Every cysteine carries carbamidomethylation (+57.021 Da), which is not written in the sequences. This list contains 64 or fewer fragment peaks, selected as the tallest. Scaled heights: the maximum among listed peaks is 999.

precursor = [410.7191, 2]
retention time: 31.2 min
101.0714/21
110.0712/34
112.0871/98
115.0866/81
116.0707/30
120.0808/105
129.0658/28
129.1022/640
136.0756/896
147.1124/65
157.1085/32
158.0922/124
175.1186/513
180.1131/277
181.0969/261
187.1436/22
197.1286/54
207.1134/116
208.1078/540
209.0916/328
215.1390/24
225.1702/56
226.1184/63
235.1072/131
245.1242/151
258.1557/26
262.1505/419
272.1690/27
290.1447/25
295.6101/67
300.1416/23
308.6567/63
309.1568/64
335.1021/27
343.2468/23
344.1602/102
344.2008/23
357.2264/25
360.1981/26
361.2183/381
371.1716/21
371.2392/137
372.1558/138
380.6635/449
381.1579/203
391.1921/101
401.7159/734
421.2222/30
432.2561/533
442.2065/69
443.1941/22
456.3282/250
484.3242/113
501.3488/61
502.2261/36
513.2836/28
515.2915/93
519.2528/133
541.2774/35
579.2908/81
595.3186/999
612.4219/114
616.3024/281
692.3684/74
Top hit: QPYAVSR
Probability: 0.99
Also possible: none found
Mods: none; Chemical formula: C36H57N11O11; Theoretical neutral mass: 819.4239 Da; Share of listed intensity explained: 60%; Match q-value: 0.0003; Observed mass: 819.424 Da; Residues whose order the peaks leave open: none
Peaks accounted for:
ion	m/z
y1	175.1186
y2	262.1505
y3	361.2183
y4	432.2561
y5	595.3186
y6	692.3684
b2	226.1184
y1-H2O	157.1085
y1-NH3	158.0922
y2-NH3	245.1242
b2-H2O	208.1078
b2-NH3	209.0916
b3-H2O	371.1716
b3-NH3	372.1558
b4-H2O	442.2065
b4-NH3	443.1941
b5-H2O	541.2774
a1	101.0714
p-H2O++	401.7159
internal-YA-CO	207.1134
internal-YA	235.1072
immonium R-NH3	112.0871
immonium Y	136.0756
Another precursor seems to contribute: RITIKPQTDR, 3+, precursor 409.91. Ions: y2 290.1447, b3 371.2392, y3 391.1921, b4 484.3242, y4 519.2528, b5 612.4219, y5 616.3024

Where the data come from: For digestion, trypsin was used. Instrument of acquisition: Q Exactive.